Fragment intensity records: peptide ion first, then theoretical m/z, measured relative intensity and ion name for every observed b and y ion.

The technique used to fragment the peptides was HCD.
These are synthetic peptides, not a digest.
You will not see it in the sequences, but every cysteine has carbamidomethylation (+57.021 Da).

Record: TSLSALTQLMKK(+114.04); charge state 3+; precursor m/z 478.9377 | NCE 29
131.081  110 y_1++
189.087  850 b_2
261.156  480 y_1
302.171  70 b_3
389.251  650 y_2
431.744  120 y_6++
460.240  110 b_5
520.291  870 y_3
523.805  70 y_8++
567.321  170 y_9++
573.324  100 b_6
633.375  1000 y_4
761.434  430 y_5
802.430  90 b_8
862.482  830 y_6
975.566  170 y_7
1046.603  90 y_8
1133.635  110 y_9

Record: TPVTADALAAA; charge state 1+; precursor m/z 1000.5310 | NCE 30
199.108  190 b_2
298.176  930 b_3
399.224  350 b_4
470.261  340 b_5
585.288  840 b_6
656.325  1000 b_7
769.409  530 b_8
840.446  460 b_9
911.483  140 b_10

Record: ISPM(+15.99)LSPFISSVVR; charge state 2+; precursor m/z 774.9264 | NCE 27
445.212  80 b_4
547.320  30 y_5
558.296  20 b_5
645.328  20 b_6
674.868  1000 y_12++
718.384  60 y_13++
904.525  210 y_8
991.557  100 y_9
1104.641  60 y_10
1348.729  10 y_12

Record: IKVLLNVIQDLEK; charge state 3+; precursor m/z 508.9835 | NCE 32
147.113  360 y_1
242.186  90 b_2
276.155  140 y_2
373.208  150 y_6++
389.239  340 y_3
390.771  80 b_7++
454.339  80 b_4
504.266  410 y_4
567.423  150 b_5
632.325  1000 y_5
681.466  430 b_6
745.409  860 y_6
780.534  520 b_7
844.477  180 y_7
958.520  70 y_8

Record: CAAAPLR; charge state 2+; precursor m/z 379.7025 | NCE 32
175.119  370 y_1
232.075  180 b_2
288.203  10 y_2
303.112  220 b_3
385.256  380 y_3
456.293  330 y_4
527.330  1000 y_5
598.367  400 y_6

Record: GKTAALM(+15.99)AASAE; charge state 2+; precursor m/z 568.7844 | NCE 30
148.060  1000 y_1
186.124  140 b_2
219.098  630 y_2
306.130  260 y_3
345.186  110 b_7++
358.208  70 b_4
377.167  100 y_4
380.705  80 b_8++
416.223  60 b_9++
429.246  110 b_5
448.204  70 y_5
459.739  170 b_10++
542.330  190 b_6
595.239  90 y_6
689.365  150 b_7
760.402  280 b_8
831.439  410 b_9
918.471  310 b_10
989.508  140 b_11

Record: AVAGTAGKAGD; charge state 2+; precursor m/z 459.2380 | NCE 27
134.045  230 y_1
171.113  960 b_2
242.150  160 b_3
299.171  50 b_4
390.198  90 y_4
400.219  40 b_5
447.220  370 y_5
518.257  350 y_6
619.305  160 y_7
676.326  430 y_8
747.363  1000 y_9

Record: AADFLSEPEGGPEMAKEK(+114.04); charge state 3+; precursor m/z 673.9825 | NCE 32
143.081  210 b_2
258.108  510 b_3
261.156  250 y_1
390.198  90 y_2
405.177  120 b_4
473.737  210 y_7++
502.247  30 y_8++
518.293  240 y_3
530.758  30 y_9++
589.330  380 y_4
605.293  40 b_6
643.806  1000 y_11++
720.371  340 y_5
734.336  40 b_7
751.843  40 y_13++
808.385  20 y_14++
831.388  70 b_8
849.413  120 y_6
946.466  330 y_7
1003.488  160 y_8
1060.509  340 y_9
1171.527  20 b_12
1189.552  100 y_10
1286.604  300 y_11

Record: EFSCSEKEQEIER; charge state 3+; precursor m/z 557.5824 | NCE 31
175.119  260 y_1
209.126  20 y_3++
277.118  70 b_2
304.162  160 y_2
417.246  240 y_3
466.246  240 y_7++
530.767  120 y_8++
546.288  310 y_4
574.283  790 y_9++
654.298  530 y_10++
674.347  190 y_5
697.814  1000 y_11++
771.349  80 y_12++
803.389  230 y_6
931.484  70 y_7
1060.527  20 y_8
1147.559  40 y_9